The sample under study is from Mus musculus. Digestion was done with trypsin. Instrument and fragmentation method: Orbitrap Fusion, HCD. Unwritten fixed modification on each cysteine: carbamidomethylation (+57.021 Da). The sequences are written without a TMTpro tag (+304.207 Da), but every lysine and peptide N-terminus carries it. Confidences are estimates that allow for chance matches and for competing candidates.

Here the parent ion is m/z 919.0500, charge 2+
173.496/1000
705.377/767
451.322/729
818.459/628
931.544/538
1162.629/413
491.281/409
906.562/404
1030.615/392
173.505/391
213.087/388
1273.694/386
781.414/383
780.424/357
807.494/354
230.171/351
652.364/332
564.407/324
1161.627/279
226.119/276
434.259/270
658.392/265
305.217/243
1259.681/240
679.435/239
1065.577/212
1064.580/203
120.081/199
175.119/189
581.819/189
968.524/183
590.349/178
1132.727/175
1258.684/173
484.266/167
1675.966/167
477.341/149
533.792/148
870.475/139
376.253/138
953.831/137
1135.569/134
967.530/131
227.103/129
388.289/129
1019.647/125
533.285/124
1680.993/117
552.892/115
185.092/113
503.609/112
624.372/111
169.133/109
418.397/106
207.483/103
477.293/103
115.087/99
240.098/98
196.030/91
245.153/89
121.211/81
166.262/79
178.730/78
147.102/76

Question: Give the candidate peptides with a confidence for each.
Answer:
  ADVDLIVQDLK | confident, 99%

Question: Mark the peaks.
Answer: 305.217 -> tag ion; 376.253 -> b1; 451.322 -> y1; 491.281 -> b2; 564.407 -> y2; 590.349 -> b3; 679.435 -> y3; 705.377 -> b4; 807.494 -> y4; 818.459 -> b5; 906.562 -> y5; 931.544 -> b6; 1019.647 -> y6; 1030.615 -> b7; 1132.727 -> y7; 1273.694 -> b9

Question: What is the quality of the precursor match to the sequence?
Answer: Compared with the calculated m/z (919.0500), the error amounts to 0.0 ppm.

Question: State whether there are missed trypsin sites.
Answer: No missed cleavages.

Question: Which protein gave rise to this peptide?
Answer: Selenocysteine lyase (Scly, Q9JLI6), residues 412 to 422.

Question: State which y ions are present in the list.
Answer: y1, y2, y3, y4, y5, y6 and y7.